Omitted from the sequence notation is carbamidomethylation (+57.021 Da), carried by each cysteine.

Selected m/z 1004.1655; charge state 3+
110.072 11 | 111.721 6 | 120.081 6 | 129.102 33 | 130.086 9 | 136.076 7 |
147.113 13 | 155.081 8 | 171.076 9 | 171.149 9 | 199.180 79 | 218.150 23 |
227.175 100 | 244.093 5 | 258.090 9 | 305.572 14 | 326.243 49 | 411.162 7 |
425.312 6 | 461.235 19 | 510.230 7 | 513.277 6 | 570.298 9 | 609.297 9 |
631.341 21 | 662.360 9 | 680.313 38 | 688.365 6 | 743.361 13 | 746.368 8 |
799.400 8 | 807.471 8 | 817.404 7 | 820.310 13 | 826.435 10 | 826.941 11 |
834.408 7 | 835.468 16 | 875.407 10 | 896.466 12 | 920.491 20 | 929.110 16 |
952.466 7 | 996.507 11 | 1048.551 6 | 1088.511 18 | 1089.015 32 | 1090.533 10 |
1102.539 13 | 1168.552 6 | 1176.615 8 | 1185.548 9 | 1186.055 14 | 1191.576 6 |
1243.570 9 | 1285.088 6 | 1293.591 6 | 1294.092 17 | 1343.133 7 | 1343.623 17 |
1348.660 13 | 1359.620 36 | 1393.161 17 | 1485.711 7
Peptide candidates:
1) LIVVTDGHPLEGYKEPCGGLEDAVNEAK	probable, 90%
Molecular formula: C131H208N34O45S | Calculated monoisotopic mass: 3009.4754 Da | Precursor error: -0.2 ppm | Cleavages seen: 13 of 27 | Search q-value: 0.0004 | Source protein: Collagen alpha-1(VI) chain (Col6a1, Q04857) | Organism: Mus musculus | Order not shown by the fragments: T5-D6, G7-H8, P9-E15, P16-C17, G18-L20, A23-V24, N25-E26
Explained peaks: 227.175 = b2, 199.180 = a2, 326.243 = b3, 680.313 = y13 2+, 1359.620 = y13, 129.102 = y1-H2O, 1089.015 = y20 2+ M+1, 218.150 = y2, 631.341 = y6, 461.235 = y4, 1088.511 = y20 2+, 1294.092 = y24 2+ M+1, 1343.623 = y25 2+ M+1, 835.468 = b8, 1186.055 = y22 2+ M+1, 1102.539 = y11, 147.113 = y1, 826.941 = b15 2+ M+1, 110.072 = imm H, 875.407 = y8, 826.435 = b15 2+, 258.090 = int PC, 1185.548 = y22 2+, 130.086 = y1-NH3, 807.471 = a8, 746.368 = y7, 411.162 = int TDGH, 136.076 = imm Y, 1343.133 = y25 2+, 425.312 = b4, 1285.088 = y24-NH3 2+, 1293.591 = y24 2+, 688.365 = int PLEGYK, 244.093 = int NE

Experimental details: The sample under study is from Mus musculus. Conditions of this sample: treatment: pulsed SILAC heavy lysine diet. Protease used: trypsin. The peptide ions were fragmented by HCD.